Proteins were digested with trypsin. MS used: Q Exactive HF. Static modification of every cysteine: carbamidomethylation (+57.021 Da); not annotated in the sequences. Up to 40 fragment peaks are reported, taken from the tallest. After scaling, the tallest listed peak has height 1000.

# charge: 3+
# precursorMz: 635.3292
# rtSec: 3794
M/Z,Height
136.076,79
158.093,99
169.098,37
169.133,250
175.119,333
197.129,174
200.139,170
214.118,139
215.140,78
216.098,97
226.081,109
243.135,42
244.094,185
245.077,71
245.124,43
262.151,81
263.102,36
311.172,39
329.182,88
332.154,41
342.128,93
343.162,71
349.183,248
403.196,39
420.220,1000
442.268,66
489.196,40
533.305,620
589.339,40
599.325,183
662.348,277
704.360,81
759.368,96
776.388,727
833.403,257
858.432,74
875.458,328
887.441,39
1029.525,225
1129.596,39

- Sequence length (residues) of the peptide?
  17 amino acid residues.

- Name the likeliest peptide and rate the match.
  AKELFDEPVVNEIASSR
Assignment confidence: near certain

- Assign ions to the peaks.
  y4 420.220 | y7 776.388 | y5 533.305 | y1 175.119 | y8 875.458 | y6 662.348 | b7 833.403 | internal-PV-CO 169.133 | y3 349.183 | b9 1029.525 | internal-NE 244.094 | internal-PV 197.129 | b2 200.139 | internal-VN 214.118 | internal-NE-H2O 226.081 | y1-NH3 158.093 | internal-NE-CO 216.098 | y7-NH3 759.368 | internal-DEP 342.128 | b3 329.182 | b6 704.360 | y2 262.151 | internal-EL-CO 215.140 | y8-NH3 858.432 | internal-DE 245.077 | internal-VNE 343.162 | b4 442.268 | y2-NH3 245.124 | internal-EL 243.135 | y3-NH3 332.154 | b5 589.339 | internal-FDEP 489.196 | y4-NH3 403.196 | b3-H2O 311.172 | internal-FD 263.102

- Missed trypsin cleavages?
  The sequence shows 1: after K2.

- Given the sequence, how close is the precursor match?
  The m/z should be 635.3302 in theory, so the error is -1.5 ppm.

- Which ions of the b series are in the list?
  b2, b3, b4, b5, b6, b7 and b9.